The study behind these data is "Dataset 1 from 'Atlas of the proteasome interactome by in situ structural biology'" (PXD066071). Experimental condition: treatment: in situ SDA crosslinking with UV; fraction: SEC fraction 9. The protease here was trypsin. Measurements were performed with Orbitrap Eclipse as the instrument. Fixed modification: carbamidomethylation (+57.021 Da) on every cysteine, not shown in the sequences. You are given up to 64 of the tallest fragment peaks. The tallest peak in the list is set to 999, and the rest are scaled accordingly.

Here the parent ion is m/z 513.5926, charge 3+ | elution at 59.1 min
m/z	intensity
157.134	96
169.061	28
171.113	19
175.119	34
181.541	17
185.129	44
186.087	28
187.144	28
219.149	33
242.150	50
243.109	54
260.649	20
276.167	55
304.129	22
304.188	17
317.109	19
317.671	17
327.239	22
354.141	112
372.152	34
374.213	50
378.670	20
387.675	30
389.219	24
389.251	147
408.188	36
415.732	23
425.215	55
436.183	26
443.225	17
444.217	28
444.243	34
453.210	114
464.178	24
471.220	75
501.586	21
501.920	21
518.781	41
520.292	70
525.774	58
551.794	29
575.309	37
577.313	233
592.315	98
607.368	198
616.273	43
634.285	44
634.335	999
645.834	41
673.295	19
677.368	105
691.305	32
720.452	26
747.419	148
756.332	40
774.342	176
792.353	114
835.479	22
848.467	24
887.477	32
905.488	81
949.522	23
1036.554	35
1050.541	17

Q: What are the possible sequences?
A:
1. EGGQVYGTLGGMLTR, 99%

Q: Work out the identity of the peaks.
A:
y6 634.34
y5 577.31
b8-H2O 774.34
y7 747.42
y3 389.25
b8 792.35
b5-H2O 453.21
b4-H2O 354.14
y9 905.49
b5 471.22
y4 520.29
y10-H2O++ 525.77
y2 276.17
internal GGQ 243.11
y7++ 374.21
b6 634.29
b6-H2O 616.27
y11-H2O++ 575.31
b4 372.15
y9-H2O++ 444.24
y1 175.12
b7 691.31
y9-H2O 887.48
internal GQ 186.09
b2-H2O 169.06
y8 848.47
y8-H2O++ 415.73
y4++ 260.65
b7-H2O 673.30
internal LG 171.11
y10-H2O 1050.54
y6++ 317.67
a5 443.23

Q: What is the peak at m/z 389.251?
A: The peak at m/z 389.251 is the ion y3, which here means the last 3 residues (LTR), charge 1+.

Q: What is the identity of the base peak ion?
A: Ion: y6. m/z: 634.335. Corresponds to the last 6 residues (GGMLTR), charge 1+.